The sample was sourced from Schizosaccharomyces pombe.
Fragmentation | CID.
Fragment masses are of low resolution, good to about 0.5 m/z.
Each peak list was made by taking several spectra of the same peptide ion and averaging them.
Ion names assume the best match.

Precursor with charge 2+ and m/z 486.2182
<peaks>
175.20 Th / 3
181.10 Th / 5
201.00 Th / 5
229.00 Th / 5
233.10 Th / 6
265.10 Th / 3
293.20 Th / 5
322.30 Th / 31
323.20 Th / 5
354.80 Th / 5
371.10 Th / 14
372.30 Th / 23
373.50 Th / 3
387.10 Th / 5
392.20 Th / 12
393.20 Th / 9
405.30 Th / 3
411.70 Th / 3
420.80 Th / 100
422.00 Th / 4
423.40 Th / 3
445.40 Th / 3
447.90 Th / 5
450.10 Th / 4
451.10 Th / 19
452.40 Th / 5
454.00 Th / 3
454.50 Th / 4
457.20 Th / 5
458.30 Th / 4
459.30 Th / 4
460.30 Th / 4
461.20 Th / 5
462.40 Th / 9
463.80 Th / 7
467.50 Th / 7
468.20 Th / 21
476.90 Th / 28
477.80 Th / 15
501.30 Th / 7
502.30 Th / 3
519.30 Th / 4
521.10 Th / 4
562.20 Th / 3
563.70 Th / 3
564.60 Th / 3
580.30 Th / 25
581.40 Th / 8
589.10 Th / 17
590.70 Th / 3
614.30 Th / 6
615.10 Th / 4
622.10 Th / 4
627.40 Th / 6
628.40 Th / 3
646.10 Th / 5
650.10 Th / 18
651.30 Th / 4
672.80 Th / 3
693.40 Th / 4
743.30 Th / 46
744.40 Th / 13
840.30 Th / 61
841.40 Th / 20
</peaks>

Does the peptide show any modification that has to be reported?
No, none.

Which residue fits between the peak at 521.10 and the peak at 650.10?
Peak-to-peak difference 129.00; matches glutamate (E), residue mass 129.04.

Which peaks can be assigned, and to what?
- 420.80: y6^2
- 840.30: y6
- 743.30: y5
- 322.30: y2
- 580.30: y4
- 372.30: y5^2
- 841.40: y6 M+1
- 451.10: y3
- 650.10: b5
- 744.40: y5 M+1
- 392.20: b3
- 581.40: y4 M+1
- 229.00: b2
- 201.00: a2
- 521.10: b4
- 175.20: y1
- 562.20: y4-H2O

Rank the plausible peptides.
MPYEEFR, 99%

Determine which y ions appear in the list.
y1, y2, y3, y4, y5 and y6.

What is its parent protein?
Dolichyl-diphosphooligosaccharide--protein glycosyltransferase subunit 1 (ost1, Q10176), residues 327 to 333.

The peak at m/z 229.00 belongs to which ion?
The ion at m/z 229.00 is b2, corresponding to the first 2 residues (MP), charge 1+.

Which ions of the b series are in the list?
b2, b3, b4 and b5.